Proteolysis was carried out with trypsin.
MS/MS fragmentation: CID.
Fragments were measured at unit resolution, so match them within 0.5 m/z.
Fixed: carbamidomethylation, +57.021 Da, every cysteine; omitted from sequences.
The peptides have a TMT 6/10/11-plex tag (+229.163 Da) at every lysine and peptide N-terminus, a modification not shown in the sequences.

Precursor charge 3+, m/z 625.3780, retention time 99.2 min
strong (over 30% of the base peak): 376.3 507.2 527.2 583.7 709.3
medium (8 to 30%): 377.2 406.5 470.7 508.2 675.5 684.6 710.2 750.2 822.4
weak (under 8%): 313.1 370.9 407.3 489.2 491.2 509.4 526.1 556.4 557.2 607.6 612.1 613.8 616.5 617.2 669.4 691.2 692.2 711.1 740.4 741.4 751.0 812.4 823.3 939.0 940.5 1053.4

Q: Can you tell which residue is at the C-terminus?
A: K, lysine.

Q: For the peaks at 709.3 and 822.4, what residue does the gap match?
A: The gap amounts to 113.1; the matching residue is leucine or isoleucine (L/I) at residue mass 113.1.

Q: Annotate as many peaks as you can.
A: 376.3 y1, 507.2 y2, 709.3 y4, 822.4 y5, 669.4 b4, 740.4 b5, 406.5 b6++, 470.7 b7++, 527.2 b8++, 583.7 b9++, 684.6 b11++, 750.2 b12++, 489.2 y2-H2O, 691.2 y4-H2O, 675.5 b11-H2O++, 377.2 y1 isotope, 508.2 y2 isotope, 823.3 y5 isotope

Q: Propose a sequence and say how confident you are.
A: VQVLAAQLLSDMK, 0.99

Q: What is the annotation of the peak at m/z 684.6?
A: It is b11++ at m/z 684.6: the first 11 residues (VQVLAAQLLSD), charge 2+.